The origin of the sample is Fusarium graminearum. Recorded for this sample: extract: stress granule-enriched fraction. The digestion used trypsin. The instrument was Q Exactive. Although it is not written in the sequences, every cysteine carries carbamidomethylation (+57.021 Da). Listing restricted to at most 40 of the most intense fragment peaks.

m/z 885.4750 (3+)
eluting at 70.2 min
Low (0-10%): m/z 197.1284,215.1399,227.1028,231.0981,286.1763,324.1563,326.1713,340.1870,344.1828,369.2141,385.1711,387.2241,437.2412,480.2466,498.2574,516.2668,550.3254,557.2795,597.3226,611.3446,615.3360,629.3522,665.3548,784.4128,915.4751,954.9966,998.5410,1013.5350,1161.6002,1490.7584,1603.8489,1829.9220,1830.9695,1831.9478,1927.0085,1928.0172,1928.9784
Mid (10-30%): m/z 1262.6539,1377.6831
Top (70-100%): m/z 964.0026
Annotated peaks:
  557.2795 y5
  784.4128 y7
  998.5410 y9
  1161.6002 y10
  1262.6539 y11
  1377.6831 y12
  1490.7584 y13
  1603.8489 y14
  915.4751 y16++
  1927.0085 y17
  964.0026 y17++
  1013.5350 y18++
  286.1763 b3
  387.2241 b4
  516.2668 b5
  629.3522 b6
  954.9966 y17-H2O++
  369.2141 b4-H2O
  498.2574 b5-H2O
  611.3446 b6-H2O
  197.1284 VP internal
  215.1399 IT internal
  227.1028 PE internal
  231.0981 TE internal
  324.1563 PPE internal
  326.1713 ITE-H2O internal
  340.1870 PEL internal
  344.1828 ITE internal
  437.2412 PPEL internal
  550.3254 PPELI internal
  665.3548 PPELID internal
  1928.0172 y17 M+1
ID: TAITELVPPELIDTYITNLGTHSR
Estimated confidence: secure, 98%
Alternatives: nothing close
PTMs: none
Chemical formula: C118H192N30O39
Calculated mass: 2653.3963 Da
Bonds covered: 14 of 23
Source protein: Translation initiation factor eIF2B subunit beta (FUG_LOCUS34984, A0A2H3FF45)
Protein's organism: Gibberella zeae
Measured neutral mass: 2653.403 Da